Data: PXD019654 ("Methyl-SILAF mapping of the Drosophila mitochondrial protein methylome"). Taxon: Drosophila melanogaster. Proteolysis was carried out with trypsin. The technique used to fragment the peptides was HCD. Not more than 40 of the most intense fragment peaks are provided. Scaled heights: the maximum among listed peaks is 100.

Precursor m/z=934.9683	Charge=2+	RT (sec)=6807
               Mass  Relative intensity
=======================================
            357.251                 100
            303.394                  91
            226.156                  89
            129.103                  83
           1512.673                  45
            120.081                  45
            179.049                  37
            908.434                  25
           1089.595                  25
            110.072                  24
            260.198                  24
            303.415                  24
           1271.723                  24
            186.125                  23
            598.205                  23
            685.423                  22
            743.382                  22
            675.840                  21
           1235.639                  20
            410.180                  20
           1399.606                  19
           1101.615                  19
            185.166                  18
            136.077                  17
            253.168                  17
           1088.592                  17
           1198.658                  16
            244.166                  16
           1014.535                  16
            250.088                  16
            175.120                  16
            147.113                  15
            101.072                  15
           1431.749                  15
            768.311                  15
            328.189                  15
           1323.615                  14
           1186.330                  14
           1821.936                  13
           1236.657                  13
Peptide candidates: {"GQDHC(cam)GIESSISAGLPKL": "high, 90%"}
Formula: C78H129N23O28S; Calculated monoisotopic mass: 1867.9098 Da; Precursor mass error: +6.5 ppm; Share of listed intensity explained: 31%; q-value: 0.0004; From protein: Cathepsin B, isoform A (CtsB, Q9VY87); Protein's organism: Drosophila melanogaster; Observed mass: 1867.922 Da; Order taken from the database: G1-H4, G6-I7, E8-I11, S12-G14, K17-L18
Peak assignments: 101.07 (imm. Q); 110.07 (imm. H); 260.20 (y2); 357.25 (y3); 598.21 (b5); 685.42 (y7); 768.31 (b7); 1101.62 (y11); 1271.72 (y13); 1399.61 (b14); 1431.75 (y14); 1512.67 (b15)